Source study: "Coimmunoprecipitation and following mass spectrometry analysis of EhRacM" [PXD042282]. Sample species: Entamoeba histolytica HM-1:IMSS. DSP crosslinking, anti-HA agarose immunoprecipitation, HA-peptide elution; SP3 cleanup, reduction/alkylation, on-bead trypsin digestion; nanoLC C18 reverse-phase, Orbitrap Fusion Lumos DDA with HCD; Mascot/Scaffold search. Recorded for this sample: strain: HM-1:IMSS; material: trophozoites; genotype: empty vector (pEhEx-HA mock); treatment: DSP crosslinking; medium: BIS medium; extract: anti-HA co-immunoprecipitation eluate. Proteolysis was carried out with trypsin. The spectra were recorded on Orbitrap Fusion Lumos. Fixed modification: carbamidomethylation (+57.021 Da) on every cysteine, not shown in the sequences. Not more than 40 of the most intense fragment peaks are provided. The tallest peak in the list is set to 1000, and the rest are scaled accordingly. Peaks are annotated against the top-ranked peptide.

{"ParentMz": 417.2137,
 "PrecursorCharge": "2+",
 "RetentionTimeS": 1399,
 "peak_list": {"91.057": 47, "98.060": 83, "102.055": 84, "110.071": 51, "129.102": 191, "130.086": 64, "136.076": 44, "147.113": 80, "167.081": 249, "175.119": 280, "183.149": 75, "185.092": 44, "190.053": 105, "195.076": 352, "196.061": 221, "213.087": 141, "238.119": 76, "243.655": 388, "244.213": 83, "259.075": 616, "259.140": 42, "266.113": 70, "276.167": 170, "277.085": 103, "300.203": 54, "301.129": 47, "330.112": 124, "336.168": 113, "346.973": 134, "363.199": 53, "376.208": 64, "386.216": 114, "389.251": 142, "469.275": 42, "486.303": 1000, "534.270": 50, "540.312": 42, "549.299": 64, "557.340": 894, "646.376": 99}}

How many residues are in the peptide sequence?
It has 7 residues.

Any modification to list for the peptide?
Yes, report oxidation on M2.

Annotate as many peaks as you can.
- a1, 102.055
- y1, 175.119
- b2-CH4SO, 213.087
- y4++, 243.655
- b2-H2O, 259.075
- y2-NH3, 259.140
- y2, 276.167
- b2, 277.085
- b3-H2O, 330.112
- y3, 389.251
- y4-NH3, 469.275
- y4, 486.303
- y5-NH3, 540.312
- y5, 557.340

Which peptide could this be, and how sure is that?
EM(+15.99)APITR
Match confidence: almost certain

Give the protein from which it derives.
60S ribosomal protein L31, putative (EHI_068200, C4LU13), residues 42 to 48; the same sequence is also encoded elsewhere (other genes: 1).

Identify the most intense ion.
Ion y4 is the peak at m/z 486.303: the last 4 residues (PITR), charge 1+.

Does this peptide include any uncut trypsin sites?
No.